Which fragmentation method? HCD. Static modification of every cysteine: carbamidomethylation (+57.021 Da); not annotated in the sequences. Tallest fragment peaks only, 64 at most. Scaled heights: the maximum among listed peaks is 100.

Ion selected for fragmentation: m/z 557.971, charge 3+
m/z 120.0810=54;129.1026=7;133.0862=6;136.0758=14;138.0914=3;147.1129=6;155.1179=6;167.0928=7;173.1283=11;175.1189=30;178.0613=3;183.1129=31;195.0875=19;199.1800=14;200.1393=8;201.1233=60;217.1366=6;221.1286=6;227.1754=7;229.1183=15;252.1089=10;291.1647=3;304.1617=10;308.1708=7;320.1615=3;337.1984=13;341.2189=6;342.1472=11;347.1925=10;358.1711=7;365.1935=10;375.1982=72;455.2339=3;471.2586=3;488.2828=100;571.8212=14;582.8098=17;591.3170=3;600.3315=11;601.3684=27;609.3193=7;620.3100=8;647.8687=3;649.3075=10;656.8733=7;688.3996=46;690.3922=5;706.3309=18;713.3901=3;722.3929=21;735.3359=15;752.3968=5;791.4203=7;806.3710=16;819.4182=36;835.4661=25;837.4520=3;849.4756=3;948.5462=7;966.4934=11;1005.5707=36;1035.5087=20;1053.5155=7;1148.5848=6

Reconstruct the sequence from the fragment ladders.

The precursor at m/z 557.971, charge 3+, has a neutral mass of 1670.891 Da.

y-ion ladder, read starting at the C-terminus, from H2O plus a proton (19.018):
y1 175.1189: +156.1011 = R
y2 304.1617: +129.0428 = E
y3 375.1982: +71.0365 = A
y4 488.2828: +113.0846 = L/I
y5 601.3684: +113.0856 = L/I
y6 688.3996: +87.0312 = S
y7 835.4661: +147.0665 = F
y8 948.5462: +113.0801 = L/I
y9 1005.5707: +57.0245 = G
Remaining mass between the last y ion and MH+: 666.33 = residues not identified by this step

So far the sequence reads <gap 666.33>GLFSLLAER, with masses in place of the unread parts. L stands for leucine or isoleucine, which have the same mass.

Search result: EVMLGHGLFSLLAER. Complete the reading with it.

666.33 Da is EVMLGH, whose residues add up to 666.316.
Its calculated mass is 1670.881 Da, and the precursor gives 1670.891.

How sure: 0.99
What each peak is: imm F = 120.0810 | int. GH-28 = 167.0928 | y1 = 175.1189 | int. GH = 195.0875 | int. LL-28 = 199.1800 | a2 = 201.1233 | int. LL = 227.1754 | b2 = 229.1183 | int. GHG = 252.1089 | y2 = 304.1617 | int. LGH = 308.1708 | b3-18 = 342.1472 | y3-17 = 358.1711 | int. LGHG = 365.1935 | y3 = 375.1982 | b4-18 = 455.2339 | y4-17 = 471.2586 | y4 = 488.2828 | y10^2 = 571.8212 | y11^2 = 600.3315 | y5 = 601.3684 | y12-18^2 = 647.8687 | b6-18 = 649.3075 | y12^2 = 656.8733 | y6 = 688.3996 | b7-18 = 706.3309 | y13-18^2 = 713.3901 | y13^2 = 722.3929 | b8-18 = 819.4182 | y7 = 835.4661 | y8 = 948.5462 | b9-18 = 966.4934 | y9 = 1005.5707 | b10-18 = 1053.5155